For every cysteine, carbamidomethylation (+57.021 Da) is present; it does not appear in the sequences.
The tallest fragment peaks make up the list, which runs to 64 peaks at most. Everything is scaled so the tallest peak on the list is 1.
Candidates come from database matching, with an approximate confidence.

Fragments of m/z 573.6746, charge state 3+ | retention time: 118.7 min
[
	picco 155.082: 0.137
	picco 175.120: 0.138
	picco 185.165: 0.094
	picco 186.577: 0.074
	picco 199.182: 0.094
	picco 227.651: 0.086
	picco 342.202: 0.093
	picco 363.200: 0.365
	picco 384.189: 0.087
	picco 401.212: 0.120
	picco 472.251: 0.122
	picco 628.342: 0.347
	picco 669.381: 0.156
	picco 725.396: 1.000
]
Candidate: LVDVLEVLLPGVAPER 0.90
Chemical formula: C79H135N19O23; Theoretical neutral mass: 1717.9978 Da; Precursor mass error: +2.4 ppm; Intensity explained: 91%; Bonds covered: 6 of 15; From protein: Adventurous gliding motility protein AgmK (agmK, Q1D2V1)
Peak labels: 155.082 [int(PG)], 175.120 [y1], 185.165 [a2], 342.202 [int(VLE)], 363.200 [y7++], 384.189 [y3-NH3], 401.212 [y3], 472.251 [y4], 628.342 [y6], 669.381 [b6], 725.396 [y7]

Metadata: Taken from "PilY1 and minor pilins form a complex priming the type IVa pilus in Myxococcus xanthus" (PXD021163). Sample origin: Myxococcus xanthus DK 1622. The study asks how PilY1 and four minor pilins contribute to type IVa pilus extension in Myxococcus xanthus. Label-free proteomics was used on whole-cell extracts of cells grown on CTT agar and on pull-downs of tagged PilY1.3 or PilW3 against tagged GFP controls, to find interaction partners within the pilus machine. Sample conditions: strain: DK1622 derivative. enzyme=trypsin. MS instrument: Q Exactive.